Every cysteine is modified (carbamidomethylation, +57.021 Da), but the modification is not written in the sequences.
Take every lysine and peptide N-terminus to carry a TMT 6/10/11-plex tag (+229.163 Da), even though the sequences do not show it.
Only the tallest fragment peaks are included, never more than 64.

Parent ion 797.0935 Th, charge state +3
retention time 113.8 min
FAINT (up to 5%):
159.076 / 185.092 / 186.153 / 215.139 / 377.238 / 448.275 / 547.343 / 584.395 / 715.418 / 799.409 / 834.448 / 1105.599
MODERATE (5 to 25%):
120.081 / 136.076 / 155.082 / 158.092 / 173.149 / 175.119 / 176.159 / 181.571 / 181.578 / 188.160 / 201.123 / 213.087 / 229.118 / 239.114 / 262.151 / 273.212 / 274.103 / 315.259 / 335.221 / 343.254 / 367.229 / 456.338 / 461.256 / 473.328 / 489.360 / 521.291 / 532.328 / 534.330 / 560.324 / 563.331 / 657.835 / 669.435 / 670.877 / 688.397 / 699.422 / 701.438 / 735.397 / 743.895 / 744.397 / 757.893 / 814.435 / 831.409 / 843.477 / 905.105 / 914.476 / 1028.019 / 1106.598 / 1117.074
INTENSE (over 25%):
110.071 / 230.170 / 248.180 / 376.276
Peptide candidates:
1. GSSVPENDRLASIAAELQFR (good)
Modified residues: only the fixed ones
Monoisotopic mass: 2388.2600 Da
Precursor mass error: -0.6 ppm
Backbone bonds with an ion: 6 of 19
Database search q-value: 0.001
Observed mass: 2388.259 Da
Fragment assignments: 175.119 [y1 +R], 563.331 [y4 +LQF], 834.448 [y7 +AAE], 1105.599 [y10 +ASI], 461.256 [b3 +GSS], 560.324 [b4 +V], 158.092 [y1-NH3], 532.328 [a4], 120.081 [imm F], 230.170 [intact tag], 1106.598 [y10 iso1]

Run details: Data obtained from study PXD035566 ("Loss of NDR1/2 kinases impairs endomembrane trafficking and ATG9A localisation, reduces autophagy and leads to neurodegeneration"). The origin of the sample is Mus musculus. The study asks how loss of the kinases NDR1 and NDR2 in neurons affects brain proteostasis, endocytosis and autophagy. Hippocampi from five neuron-specific Ndr1/2 double knockout mice and five control littermates at postnatal day 20 were TMT 10-plex labelled and analysed for total proteome and phosphoproteome. Only two runs are deposited: one high-pH fraction of the total proteome acquired with two fragmentation methods. The sample: strain: C57BL/6J background; material: hippocampus; time: postnatal day 20; extract: total proteome (phospho-enrichment flow-through), high-pH reversed-phase fraction; tmt mix: 5 control and 5 Ndr1/2 double knockout hippocampi; fraction: high-pH fraction 4. Proteolytic enzyme: trypsin. Fragmentation: HCD; instrument: Orbitrap Eclipse.